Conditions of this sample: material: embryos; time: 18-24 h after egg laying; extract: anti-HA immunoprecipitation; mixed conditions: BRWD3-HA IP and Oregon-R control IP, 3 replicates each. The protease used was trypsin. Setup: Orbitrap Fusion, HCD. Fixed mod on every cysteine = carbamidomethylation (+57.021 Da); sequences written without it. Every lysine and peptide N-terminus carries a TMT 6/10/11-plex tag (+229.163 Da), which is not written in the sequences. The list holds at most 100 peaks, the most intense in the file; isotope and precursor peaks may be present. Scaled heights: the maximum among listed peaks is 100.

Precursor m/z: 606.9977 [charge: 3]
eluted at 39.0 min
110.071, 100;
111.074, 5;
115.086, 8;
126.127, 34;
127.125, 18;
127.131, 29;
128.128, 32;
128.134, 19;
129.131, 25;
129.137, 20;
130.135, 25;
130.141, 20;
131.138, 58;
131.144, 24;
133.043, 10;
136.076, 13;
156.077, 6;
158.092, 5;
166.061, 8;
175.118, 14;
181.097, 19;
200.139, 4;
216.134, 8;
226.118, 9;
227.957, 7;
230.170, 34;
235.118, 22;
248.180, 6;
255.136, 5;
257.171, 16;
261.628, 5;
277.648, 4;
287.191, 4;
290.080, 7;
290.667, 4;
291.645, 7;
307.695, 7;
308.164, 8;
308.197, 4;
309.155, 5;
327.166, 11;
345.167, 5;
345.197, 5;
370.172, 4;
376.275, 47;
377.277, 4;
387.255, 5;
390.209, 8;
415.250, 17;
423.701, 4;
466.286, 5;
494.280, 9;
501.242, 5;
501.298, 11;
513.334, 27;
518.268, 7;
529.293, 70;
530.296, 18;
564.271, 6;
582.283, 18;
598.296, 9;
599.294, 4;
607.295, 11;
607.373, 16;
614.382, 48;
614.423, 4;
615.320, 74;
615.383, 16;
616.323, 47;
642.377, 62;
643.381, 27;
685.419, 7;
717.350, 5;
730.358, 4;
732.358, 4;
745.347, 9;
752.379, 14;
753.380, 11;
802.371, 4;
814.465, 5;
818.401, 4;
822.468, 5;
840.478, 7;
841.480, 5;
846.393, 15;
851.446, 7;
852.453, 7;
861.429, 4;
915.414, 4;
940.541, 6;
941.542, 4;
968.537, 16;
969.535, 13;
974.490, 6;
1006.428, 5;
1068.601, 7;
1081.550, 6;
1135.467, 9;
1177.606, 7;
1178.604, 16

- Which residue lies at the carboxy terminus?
  Residue: arginine (R).

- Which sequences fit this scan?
  #1 GQNIPTQVHPQGSAR, probability 0.99

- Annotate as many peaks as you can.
  m/z 110.071: Imm-H
m/z 111.074: Imm-H iso1
m/z 126.127: tag reporter
m/z 127.125: tag reporter
m/z 127.131: tag reporter
m/z 128.128: tag reporter
m/z 128.134: tag reporter
m/z 129.131: tag reporter
m/z 129.137: tag reporter
m/z 130.135: tag reporter
m/z 130.141: tag reporter
m/z 131.138: tag reporter
m/z 131.144: tag reporter
m/z 158.092: y1-NH3
m/z 175.118: y1
m/z 226.118: int(PQ)
m/z 230.170: whole tag
m/z 235.118: int(HP)
m/z 287.191: b1
m/z 308.164: y6(2+)
m/z 309.155: int(PTQ-H2O)
m/z 327.166: int(PTQ)
m/z 370.172: int(PQGS)
m/z 387.255: a2
m/z 390.209: y4
m/z 415.250: b2
m/z 501.242: y5-NH3
m/z 501.298: a3
m/z 518.268: y5
m/z 529.293: b3
m/z 530.296: b3 iso1
m/z 598.296: y6-NH3
m/z 599.294: y6-NH3 iso1
m/z 614.382: a4
m/z 615.320: y6
m/z 615.383: a4 iso1
m/z 616.323: y6 iso1
m/z 642.377: b4
m/z 643.381: b4 iso1
m/z 752.379: y7
m/z 753.380: y7 iso1
m/z 822.468: b6-H2O
m/z 840.478: b6
m/z 841.480: b6 iso1
m/z 851.446: y8
m/z 852.453: y8 iso1
m/z 940.541: a7
m/z 941.542: a7 iso1
m/z 968.537: b7
m/z 969.535: b7 iso1
m/z 1177.606: y11

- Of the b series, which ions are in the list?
  b1, b2, b3, b4, b6 and b7.

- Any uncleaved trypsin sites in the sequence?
  Zero missed sites.